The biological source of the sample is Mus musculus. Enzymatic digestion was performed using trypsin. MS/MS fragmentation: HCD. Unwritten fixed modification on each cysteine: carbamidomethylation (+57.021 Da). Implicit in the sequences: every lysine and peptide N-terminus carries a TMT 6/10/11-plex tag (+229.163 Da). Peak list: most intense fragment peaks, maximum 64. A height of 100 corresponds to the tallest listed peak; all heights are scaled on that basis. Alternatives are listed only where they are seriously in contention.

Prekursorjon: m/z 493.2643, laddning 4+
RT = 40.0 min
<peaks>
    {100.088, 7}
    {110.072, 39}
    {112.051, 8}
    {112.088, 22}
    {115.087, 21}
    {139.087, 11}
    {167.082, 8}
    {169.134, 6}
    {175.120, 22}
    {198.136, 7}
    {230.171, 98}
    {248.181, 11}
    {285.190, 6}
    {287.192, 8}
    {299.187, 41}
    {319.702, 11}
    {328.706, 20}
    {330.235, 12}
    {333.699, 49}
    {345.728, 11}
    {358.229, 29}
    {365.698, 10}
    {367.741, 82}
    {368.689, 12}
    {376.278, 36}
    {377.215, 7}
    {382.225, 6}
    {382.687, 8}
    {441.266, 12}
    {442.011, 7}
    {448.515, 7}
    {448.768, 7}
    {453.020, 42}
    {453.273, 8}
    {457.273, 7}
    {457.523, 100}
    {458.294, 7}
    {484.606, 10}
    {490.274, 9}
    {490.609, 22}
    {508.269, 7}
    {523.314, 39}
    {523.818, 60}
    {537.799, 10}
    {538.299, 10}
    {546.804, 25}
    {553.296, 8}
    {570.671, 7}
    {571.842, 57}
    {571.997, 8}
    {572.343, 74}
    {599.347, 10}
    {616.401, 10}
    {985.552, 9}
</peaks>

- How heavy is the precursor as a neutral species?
  The expression (m/z − 1.00728) × 4 evaluates to 1969.028 Da.

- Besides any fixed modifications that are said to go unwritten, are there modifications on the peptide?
  Yes - oxidation on M3 and phosphorylation on S5.

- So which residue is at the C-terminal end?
  Lysine, written K.

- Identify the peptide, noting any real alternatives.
  GAM[+15.9949]RS[+79.9663]PPVDTTRK (99%)

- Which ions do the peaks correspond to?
  112.088 is imm. R-NH3, 230.171 is tag ion, 287.192 is b1, 330.235 is a2, 358.229 is b2, 365.698 is b5-H3PO4++, 367.741 is y4++, 376.278 is y1, 441.266 is b3-CH4SO, 523.314 is y7++, 571.842 is y8++, 572.343 is y8++ M+1, 616.401 is y3-NH3